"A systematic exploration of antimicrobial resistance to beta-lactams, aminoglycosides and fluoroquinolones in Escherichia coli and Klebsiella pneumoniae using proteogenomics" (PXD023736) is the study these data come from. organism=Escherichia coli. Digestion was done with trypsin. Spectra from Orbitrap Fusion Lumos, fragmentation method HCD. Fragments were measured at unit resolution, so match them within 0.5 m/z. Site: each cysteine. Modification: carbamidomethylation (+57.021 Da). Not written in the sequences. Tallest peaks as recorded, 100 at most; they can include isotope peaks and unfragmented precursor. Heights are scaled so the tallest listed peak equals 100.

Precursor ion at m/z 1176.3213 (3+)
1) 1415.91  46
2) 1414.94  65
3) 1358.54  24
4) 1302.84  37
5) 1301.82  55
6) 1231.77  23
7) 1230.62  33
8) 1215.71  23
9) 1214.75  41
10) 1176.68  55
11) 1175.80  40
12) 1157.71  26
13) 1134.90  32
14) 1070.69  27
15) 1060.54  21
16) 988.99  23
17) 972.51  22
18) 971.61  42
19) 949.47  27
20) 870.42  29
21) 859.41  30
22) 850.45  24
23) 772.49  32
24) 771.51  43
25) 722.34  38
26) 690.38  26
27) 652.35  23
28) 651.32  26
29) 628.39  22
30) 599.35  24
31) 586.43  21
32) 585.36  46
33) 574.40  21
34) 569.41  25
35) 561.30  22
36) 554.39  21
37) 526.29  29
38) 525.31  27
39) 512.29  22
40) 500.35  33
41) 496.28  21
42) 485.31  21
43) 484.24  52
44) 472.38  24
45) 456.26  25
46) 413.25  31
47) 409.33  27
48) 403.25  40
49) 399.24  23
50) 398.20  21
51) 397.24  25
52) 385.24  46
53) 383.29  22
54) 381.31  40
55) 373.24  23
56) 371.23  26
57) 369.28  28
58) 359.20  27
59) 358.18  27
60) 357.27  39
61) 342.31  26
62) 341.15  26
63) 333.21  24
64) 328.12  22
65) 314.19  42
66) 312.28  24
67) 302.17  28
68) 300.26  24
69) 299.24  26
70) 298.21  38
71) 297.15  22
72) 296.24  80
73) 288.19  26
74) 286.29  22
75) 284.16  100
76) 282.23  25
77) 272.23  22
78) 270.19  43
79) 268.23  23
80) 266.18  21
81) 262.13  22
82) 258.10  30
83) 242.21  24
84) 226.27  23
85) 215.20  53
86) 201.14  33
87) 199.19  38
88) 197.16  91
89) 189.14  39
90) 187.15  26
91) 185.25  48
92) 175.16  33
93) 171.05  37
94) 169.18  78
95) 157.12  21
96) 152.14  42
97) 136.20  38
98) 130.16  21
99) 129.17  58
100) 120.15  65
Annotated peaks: 175.16 y1+, 288.19 y2+, 484.24 y4+, 585.36 y5+, 771.51 y7+, 971.61 y9+, 1070.69 y10+, 1157.71 y11+, 1214.75 y12+, 1301.82 y13+, 949.47 y18++, 1134.90 y21++, 1358.54 y25++, 189.14 b2+, 302.17 b3+, 403.25 b4+, 500.35 b5+, 599.35 b6+, 157.12 y1-H2O+, 369.28 y3-H2O+, 385.24 b4-H2O+, 472.38 a5+, 870.42 y8+ or b16-H2O++, 1414.94 y14+ or y26++, 485.31 y4+ 13C, 586.43 y5+ 13C, 972.51 y9+ 13C, 1215.71 y12+ 13C, 1302.84 y13+ 13C
ID: STLTPVVISNMDEIKELIKLSGSVTVGETPVIR picked at isotope +1, probability 80%; else STLTPVVISN(+0.98)MDEIKELIKLSGSVTVGETPVIR, probability 5%; else none of these, probability 15%
Deamidation and a 13C precursor both add about 1 Da.
Organism: Escherichia coli